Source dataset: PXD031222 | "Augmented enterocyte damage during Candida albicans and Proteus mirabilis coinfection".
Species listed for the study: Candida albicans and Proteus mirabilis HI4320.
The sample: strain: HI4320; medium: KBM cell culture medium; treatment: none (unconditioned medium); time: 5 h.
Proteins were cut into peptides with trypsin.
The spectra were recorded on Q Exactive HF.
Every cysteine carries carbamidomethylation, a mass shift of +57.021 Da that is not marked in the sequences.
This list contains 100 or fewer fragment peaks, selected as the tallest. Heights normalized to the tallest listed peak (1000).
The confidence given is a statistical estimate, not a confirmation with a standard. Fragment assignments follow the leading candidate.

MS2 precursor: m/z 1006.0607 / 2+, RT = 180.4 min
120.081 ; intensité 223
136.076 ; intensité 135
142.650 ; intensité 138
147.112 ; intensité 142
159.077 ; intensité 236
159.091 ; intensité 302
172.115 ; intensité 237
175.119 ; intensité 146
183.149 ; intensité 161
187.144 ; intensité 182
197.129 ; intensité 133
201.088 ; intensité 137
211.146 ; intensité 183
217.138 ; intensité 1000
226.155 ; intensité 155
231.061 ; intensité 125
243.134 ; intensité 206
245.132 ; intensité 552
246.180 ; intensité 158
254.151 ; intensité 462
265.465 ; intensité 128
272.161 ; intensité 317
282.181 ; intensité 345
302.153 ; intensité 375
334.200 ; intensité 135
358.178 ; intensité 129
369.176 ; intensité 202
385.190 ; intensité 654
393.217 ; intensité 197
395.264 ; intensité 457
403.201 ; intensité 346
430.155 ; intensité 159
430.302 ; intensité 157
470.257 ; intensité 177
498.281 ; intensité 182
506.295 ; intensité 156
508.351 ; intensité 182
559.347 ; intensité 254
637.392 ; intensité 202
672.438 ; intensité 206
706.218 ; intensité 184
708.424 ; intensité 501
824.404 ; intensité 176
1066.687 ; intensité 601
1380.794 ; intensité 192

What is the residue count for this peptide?
Peptide length = 19 residues.

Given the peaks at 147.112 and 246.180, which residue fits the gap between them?
Gap 99.068: valine (V), residue mass 99.068.

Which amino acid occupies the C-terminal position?
That is lysine (K).

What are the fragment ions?
ion	m/z
y1 +K	147.112
y2 +V	246.180
y4 +AL	430.302
y5 +E	559.347
y6 +I	672.438
y10	1066.687
y13 +DAQ	1380.794
b2 +ML	245.132
b3 +G	302.153
b4 +T	403.201
b4-H2O	385.190
b5-H2O	498.281
a2	217.138
internal-GT	159.077
internal-PL-CO	183.149
internal-EA	201.088
internal-PL	211.146
internal-DD	231.061
internal-IE	243.134
internal-LGT-H2O	254.151
internal-LGT	272.161
internal-PLA	282.181
internal-PLAL	395.264
internal-DDAQ	430.155
internal-PLALI	508.351
internal-PLALIE	637.392

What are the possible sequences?
MLGTIDDAQPLALIEALVK (99%)

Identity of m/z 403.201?
m/z 403.201 is due to b4, that is, the first 4 residues (MLGT), charge 1+.

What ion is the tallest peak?
m/z 217.138 is assigned as a2, that is, the first 2 residues (ML), charge 1+, minus CO.